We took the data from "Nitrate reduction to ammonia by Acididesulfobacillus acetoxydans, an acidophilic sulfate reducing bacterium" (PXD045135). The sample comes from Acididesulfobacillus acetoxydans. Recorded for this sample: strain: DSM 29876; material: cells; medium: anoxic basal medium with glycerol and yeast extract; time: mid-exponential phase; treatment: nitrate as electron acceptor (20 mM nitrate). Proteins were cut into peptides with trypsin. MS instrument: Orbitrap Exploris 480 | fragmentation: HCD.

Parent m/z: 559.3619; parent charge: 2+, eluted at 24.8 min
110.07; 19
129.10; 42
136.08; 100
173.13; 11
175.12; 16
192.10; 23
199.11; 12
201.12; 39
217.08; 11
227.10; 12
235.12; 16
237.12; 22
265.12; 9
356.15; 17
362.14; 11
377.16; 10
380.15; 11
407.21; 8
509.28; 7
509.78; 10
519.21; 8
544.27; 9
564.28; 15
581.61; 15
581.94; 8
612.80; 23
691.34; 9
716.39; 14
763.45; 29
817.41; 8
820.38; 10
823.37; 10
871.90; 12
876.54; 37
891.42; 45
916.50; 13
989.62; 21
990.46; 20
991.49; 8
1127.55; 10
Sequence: KLIYQALLR
Certainty: almost certain
Also possible: n/a
Calculated monoisotopic mass: 1116.7019 Da; Matched intensity: 28%; Cleavages seen: 4 of 8; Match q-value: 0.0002; Protein match: Stage 0 sporulation protein A homolog (DEACI_2534, A0A8S0WPE4); Order not shown by the fragments: Y4-L8
Matched peaks:
110.07; 19 (?)
129.10; 42 (?)
136.08; 100 (immonium Y)
173.13; 11 (?)
175.12; 16 (y1)
192.10; 23 (?)
199.11; 12 (?)
201.12; 39 (?)
217.08; 11 (?)
227.10; 12 (?)
235.12; 16 (?)
237.12; 22 (?)
265.12; 9 (?)
356.15; 17 (?)
362.14; 11 (?)
377.16; 10 (?)
380.15; 11 (?)
407.21; 8 (?)
509.28; 7 (?)
509.78; 10 (?)
519.21; 8 (?)
544.27; 9 (?)
564.28; 15 (?)
581.61; 15 (?)
581.94; 8 (?)
612.80; 23 (?)
691.34; 9 (?)
716.39; 14 (?)
763.45; 29 (y6)
817.41; 8 (?)
820.38; 10 (?)
823.37; 10 (?)
871.90; 12 (?)
876.54; 37 (y7)
891.42; 45 (?)
916.50; 13 (?)
989.62; 21 (y8)
990.46; 20 (?)
991.49; 8 (?)
1127.55; 10 (?)
Likely also present: YTDLPEEYPHVAEFHTMR (4+, m/z 559.51): b2 265.12, b3 380.15, y3 407.21, y4 544.27, y5 691.34, y6 820.38, y7 891.42, y9 1127.55